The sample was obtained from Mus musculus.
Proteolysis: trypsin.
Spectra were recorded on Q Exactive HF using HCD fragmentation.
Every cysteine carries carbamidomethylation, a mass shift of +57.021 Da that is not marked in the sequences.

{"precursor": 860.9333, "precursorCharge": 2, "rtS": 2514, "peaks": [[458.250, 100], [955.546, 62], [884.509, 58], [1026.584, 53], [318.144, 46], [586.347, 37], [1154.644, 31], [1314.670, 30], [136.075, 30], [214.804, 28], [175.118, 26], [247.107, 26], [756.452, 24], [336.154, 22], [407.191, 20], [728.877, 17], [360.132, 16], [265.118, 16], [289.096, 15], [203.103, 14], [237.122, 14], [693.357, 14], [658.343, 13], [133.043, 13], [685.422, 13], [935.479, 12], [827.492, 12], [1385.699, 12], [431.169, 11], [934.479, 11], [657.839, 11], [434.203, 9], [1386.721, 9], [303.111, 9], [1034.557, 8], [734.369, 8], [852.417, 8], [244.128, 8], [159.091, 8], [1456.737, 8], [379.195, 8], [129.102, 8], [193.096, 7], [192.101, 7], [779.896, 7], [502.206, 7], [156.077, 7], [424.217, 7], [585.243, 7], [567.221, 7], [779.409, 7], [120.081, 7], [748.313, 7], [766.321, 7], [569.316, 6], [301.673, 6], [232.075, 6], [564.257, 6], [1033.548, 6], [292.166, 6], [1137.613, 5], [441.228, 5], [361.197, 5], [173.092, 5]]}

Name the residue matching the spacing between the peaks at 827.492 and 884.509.
The two peaks differ by 57.017; this matches glycine (G), residue mass 57.021.

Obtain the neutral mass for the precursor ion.
1719.852 Da = 2 × (m/z − 1.00728).

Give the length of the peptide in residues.
Residues: 16.

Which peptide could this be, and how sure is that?
YTAACQAAGAAVKPWR
Posterior probability: 99%

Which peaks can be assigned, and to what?
Imm-C(cam) 133.04; Imm-Y 136.08; Imm-W 159.09; int. TA 173.09; y1+ 175.12; int. AC 232.08; a2+ 237.12; int. TAA 244.13; b2-H2O+ 247.11; b2+ 265.12; int. CQ 289.10; int. AAC 303.11; b3-H2O+ 318.14; b3+ 336.15; int. ACQ 360.13; y2+ 361.20; a4+ 379.20; b4+ 407.19; int. AACQ 431.17; y3-NH3+ 441.23; y3+ 458.25; b5+ 567.22; y4-NH3+ 569.32; y4+ 586.35; y12++ 657.84; y12++ iso1 658.34; y13++ 693.36; y14++ 728.88; b7-H2O+ 748.31; y6+ 756.45; b7+ 766.32; y15++ 779.41; y7+ 827.49; prec-NH3++ 852.42; y8+ 884.51; y9+ 955.55; y10+ 1026.58; y11-NH3+ 1137.61; y11+ 1154.64; y12+ 1314.67; y13+ 1385.70; y14+ 1456.74

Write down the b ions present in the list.
b2, b3, b4, b5 and b7.

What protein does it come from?
Mucin-2 (Fcgbp, E9Q9C6), residues 2275 to 2290 (not unique: other genes encoding it, 1).